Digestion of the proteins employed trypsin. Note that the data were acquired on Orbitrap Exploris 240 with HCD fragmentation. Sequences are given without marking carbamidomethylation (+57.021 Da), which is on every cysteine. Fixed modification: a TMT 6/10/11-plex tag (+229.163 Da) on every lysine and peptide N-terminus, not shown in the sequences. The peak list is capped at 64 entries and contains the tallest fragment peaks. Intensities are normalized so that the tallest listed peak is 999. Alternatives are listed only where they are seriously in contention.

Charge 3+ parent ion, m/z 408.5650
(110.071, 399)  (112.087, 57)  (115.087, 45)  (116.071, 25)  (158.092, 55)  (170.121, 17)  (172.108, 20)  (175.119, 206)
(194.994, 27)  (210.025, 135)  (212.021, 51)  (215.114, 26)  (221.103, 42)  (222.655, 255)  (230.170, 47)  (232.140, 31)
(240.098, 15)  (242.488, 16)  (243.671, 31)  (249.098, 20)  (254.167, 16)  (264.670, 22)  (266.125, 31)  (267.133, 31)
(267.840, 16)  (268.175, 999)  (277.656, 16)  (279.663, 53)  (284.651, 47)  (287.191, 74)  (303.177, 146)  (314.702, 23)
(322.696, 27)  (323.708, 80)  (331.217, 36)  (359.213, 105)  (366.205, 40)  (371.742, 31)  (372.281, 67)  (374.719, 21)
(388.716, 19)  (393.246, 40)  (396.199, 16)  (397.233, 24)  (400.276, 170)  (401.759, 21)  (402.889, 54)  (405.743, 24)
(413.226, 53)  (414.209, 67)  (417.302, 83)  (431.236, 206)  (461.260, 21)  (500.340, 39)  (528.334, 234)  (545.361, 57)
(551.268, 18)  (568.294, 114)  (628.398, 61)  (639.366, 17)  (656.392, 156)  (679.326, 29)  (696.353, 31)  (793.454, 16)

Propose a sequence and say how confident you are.
GLQQHQAGR, 99%

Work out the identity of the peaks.
immonium H 110.071, immonium R-NH3 112.087, y1-NH3+ 158.092, y1+ 175.119, y2-NH3+ 215.114, tag ion 230.170, y2+ 232.140, int QH 266.125, y5++ 284.651, b1+ 287.191, y3+ 303.177, a2+ 372.281, b5-NH3++ 388.716, b5++ 397.233, b2+ 400.276, parent-NH3+++ 402.889, y4-H2O+ 413.226, y4-NH3+ 414.209, y4+ 431.236, b6++ 461.260, a3+ 500.340, b3+ 528.334, y5-NH3+ 551.268, y5+ 568.294, a4+ 628.398, b4-NH3+ 639.366, b4+ 656.392, y6-NH3+ 679.326, y6+ 696.353, b5+ 793.454

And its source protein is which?
Mitochondrial inner membrane protein Mpv17 (Mpv17, P19258), residues 42 to 50.